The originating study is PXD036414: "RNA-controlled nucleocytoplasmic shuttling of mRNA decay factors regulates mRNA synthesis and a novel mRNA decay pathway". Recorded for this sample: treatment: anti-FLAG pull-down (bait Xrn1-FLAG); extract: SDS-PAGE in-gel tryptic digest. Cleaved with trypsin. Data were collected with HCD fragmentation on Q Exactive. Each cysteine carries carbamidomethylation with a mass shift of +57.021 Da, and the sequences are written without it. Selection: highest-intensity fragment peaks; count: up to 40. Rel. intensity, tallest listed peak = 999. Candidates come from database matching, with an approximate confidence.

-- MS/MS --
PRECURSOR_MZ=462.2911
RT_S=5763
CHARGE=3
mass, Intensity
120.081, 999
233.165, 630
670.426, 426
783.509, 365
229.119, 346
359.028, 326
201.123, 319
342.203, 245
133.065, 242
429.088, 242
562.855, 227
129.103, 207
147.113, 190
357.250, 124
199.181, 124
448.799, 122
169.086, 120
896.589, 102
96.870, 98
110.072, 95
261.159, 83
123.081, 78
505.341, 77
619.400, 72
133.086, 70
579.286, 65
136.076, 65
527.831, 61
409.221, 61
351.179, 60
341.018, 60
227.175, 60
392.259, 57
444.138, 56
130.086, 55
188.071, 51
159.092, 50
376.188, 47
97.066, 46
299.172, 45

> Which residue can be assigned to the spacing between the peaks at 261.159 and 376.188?
A residue mass of 115.027, that of aspartate (D), matches the observed gap of 115.029.

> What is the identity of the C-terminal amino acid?
Lysine (K)

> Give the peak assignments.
{"y(1)": 147.113, "y(3)": 357.250, "y(6)": 670.426, "y(7)": 783.509, "y(7)++": 392.259, "y(8)": 896.589, "y(8)++": 448.799, "y(9)++": 505.341, "y(10)++": 562.855, "y(11)++": 619.400, "b(2)": 261.159, "b(3)": 376.188, "y(1)-H2O": 129.103, "y(1)-NH3": 130.086, "a(2)": 233.165, "internal LL-CO": 199.181, "internal ID-CO": 201.123, "internal LL": 227.175, "internal ID": 229.119, "internal LGQ": 299.172, "internal IDL": 342.203, "Imm-F": 120.081}

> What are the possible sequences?
FIDLLLGQKPIK
Estimated probability: 99%